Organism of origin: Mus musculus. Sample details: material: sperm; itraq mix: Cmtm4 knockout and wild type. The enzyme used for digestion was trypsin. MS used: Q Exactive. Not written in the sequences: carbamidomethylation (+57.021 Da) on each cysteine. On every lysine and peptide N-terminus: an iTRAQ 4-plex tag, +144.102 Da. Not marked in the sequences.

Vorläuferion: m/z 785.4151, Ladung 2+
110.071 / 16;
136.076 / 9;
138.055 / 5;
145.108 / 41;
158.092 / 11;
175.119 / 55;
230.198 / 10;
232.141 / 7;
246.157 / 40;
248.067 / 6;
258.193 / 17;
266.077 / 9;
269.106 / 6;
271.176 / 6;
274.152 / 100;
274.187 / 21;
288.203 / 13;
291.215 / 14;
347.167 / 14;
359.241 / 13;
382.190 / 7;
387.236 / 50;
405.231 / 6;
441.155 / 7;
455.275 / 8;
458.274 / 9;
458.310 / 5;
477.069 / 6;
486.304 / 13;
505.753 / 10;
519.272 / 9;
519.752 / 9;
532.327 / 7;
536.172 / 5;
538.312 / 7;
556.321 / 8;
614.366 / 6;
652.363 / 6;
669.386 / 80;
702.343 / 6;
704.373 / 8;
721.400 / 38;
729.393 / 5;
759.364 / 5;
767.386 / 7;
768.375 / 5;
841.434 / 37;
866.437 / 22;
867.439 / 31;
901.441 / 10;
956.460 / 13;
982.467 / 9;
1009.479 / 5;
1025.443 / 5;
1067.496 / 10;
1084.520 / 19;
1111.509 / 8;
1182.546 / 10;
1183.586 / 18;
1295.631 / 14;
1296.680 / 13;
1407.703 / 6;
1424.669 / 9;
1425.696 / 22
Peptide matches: {"EIVQDGDHMIIR": 0.99}
Precursor error: +3.4 ppm
Matched intensity: 62%
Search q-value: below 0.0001
Protein match: Retinol-binding protein 1 (Rbp1, Q00915)
Location: 42-53
Species: Mus musculus
Observed mass: 1568.816 Da
Order not shown by the fragments: G6-D7, M9-I10
Assigned peaks: 110.071: imm. H | 145.108: whole tag | 158.092: y1-NH3 | 175.119: y1 | 246.157: a1 | 269.106: int. HM | 271.176: y2-NH3 | 274.152: b1 | 288.203: y2 | 359.241: a2 | 382.190: int. HMI | 387.236: b2 | 441.155: int. GDHM | 458.310: a3 | 486.304: b3 | 519.752: b8^2 | 532.327: y4 | 614.366: b4 | 652.363: y5-NH3 | 669.386: y5 | 729.393: b5 | 767.386: y6-NH3 | 841.434: y7 | 901.441: b7 | 956.460: y8 | 1067.496: y9-NH3 | 1084.520: y9 | 1183.586: y10 | 1296.680: y11